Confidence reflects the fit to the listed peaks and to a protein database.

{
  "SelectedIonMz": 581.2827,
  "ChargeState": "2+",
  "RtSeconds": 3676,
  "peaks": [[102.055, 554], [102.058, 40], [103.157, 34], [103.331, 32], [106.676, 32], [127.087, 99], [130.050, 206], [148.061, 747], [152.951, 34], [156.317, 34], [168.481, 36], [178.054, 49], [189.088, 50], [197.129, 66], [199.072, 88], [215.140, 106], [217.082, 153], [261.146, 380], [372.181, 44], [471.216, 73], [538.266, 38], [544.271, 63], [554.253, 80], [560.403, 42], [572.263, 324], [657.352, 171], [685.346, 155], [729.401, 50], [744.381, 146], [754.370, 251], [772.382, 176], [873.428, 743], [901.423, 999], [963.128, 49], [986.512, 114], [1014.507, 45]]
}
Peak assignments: 148.061 y1 | 261.146 y2 | 471.216 b3 | 572.263 b4 | 685.346 b5 | 772.382 b6 | 901.423 b7 | 1014.507 b8 | 130.050 y1-H2O | 372.181 y3-H2O | 554.253 b4-H2O | 754.370 b6-H2O | 544.271 a4 | 657.352 a5 | 744.381 a6 | 873.428 a7 | 986.512 a8 | 189.088 int. SE-CO | 197.129 int. TL-H2O | 199.072 int. SE-H2O | 215.140 int. TL | 217.082 int. SE | 102.055 immonium E
Candidates, best first:
- [Carbamidomethyl]-RPC[Carbamidomethyl]TLSELE | 0.70
Measured neutral mass: 1160.551 Da

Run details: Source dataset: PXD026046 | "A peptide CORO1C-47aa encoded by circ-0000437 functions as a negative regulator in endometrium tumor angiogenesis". The sample under study is from Homo sapiens. The proteins had been digested by trypsin. The instrument in this experiment was LTQ Orbitrap Elite; ions were fragmented by HCD.